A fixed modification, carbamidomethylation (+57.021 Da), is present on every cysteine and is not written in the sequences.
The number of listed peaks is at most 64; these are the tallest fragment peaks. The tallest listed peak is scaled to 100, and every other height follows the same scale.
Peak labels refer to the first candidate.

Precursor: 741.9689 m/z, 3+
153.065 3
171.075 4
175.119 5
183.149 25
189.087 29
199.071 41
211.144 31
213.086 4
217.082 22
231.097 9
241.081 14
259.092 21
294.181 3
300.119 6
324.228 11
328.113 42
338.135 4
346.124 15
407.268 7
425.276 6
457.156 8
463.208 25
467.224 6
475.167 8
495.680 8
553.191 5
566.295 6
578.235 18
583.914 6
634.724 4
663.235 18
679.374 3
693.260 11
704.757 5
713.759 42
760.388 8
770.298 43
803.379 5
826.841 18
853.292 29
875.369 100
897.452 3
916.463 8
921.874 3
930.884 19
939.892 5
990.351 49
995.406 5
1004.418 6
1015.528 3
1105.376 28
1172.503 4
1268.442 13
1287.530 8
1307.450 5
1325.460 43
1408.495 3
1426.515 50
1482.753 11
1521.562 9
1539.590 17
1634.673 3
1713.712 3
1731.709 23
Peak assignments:
175.119 → y1
183.149 → internal PL-CO
189.087 → a2
199.071 → b2-H2O
211.144 → internal PL
213.086 → internal TE-H2O
217.082 → b2
231.097 → internal TE
241.081 → internal EE-H2O
259.092 → internal EE
324.228 → internal PLL
328.113 → b3-H2O
346.124 → b3
425.276 → internal PLLT
457.156 → b4-H2O
463.208 → y3
475.167 → b4
495.680 → y7++
553.191 → y8++
578.235 → y4
634.724 → y9++
663.235 → y10++
693.260 → y5
704.757 → y11-H2O++
713.759 → y11++
770.298 → y12++
826.841 → y13++
853.292 → y6
875.369 → y14++
930.884 → y15-H2O++
939.892 → y15++
990.351 → y7
995.406 → y16-H2O++
1004.418 → y16++
1105.376 → y8
1268.442 → y9
1307.450 → y10-H2O
1325.460 → y10
1408.495 → y11-H2O
1426.515 → y11
1539.590 → y12
1634.673 → y13-H2O
1731.709 → y14-H2O
Leading candidate: DTEEPLLTGYDHCDDCQR
Certainty: very high, 99%
Alternative assignments: none close
PTMs: only the fixed ones
From protein: CENP-V/GFA domain-containing protein (SMACR_06573, A0A8S8ZSD7)
Location: 18-35
Observed mass: 2222.885 Da
Order not fixed by the main ion series: D1-T2, C16-Q17
Further peaks fit a co-eluting peptide: DITHVIWNNQNK (2+, m/z 741.38): b4 467.224, b5 566.295, b6 679.374, y6 803.379, y7 916.463, y8 1015.528

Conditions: Sample origin: Sordaria macrospora. The sample: strain: R19027 (wild type); genotype: wild type; genome: PRJNA391581; material: mycelium; time: 7 days; medium: BMM liquid medium; method: trypsin digestion, pH 8. The peptides result from digestion with trypsin.